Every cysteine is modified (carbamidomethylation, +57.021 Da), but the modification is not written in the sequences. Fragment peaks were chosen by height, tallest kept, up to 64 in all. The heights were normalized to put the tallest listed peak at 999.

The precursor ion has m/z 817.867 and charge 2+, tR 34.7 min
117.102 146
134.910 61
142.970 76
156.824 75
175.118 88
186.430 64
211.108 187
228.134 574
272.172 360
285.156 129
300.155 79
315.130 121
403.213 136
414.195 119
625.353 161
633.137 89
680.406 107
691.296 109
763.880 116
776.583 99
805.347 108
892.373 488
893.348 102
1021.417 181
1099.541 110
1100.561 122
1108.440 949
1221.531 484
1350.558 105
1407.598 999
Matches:
1) VQGELSESNCGAMPR 99%
Modified residues: only the fixed ones; Chemical formula: C64H107N21O25S2; Share of listed intensity explained: 80%; Cleavages seen: 11 of 14; From protein: Contactin-associated protein 1 (Cntnap1, O54991); Position in protein: 1242-1256; Species: Mus musculus; Observed mass: 1633.719 Da; Order not fixed by the main ion series: V1-Q2, C10-A12
Matched peaks:
175.118 y1
211.108 b2-NH3
228.134 b2
272.172 y2
285.156 b3
300.155 internal GEL
315.130 internal QGE
403.213 y3
414.195 b4
691.296 y6
805.347 y7
892.373 y8
1021.417 y9
1108.440 y10
1221.531 y11
1350.558 y12
1407.598 y13

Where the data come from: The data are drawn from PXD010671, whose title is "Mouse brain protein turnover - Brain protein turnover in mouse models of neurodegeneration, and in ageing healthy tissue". Taxon: Mus musculus. Sample details: medium: heavy lysine (13C6-lysine) diet. The peptides result from digestion with trypsin. Instrument: Q Exactive (fragmentation by HCD).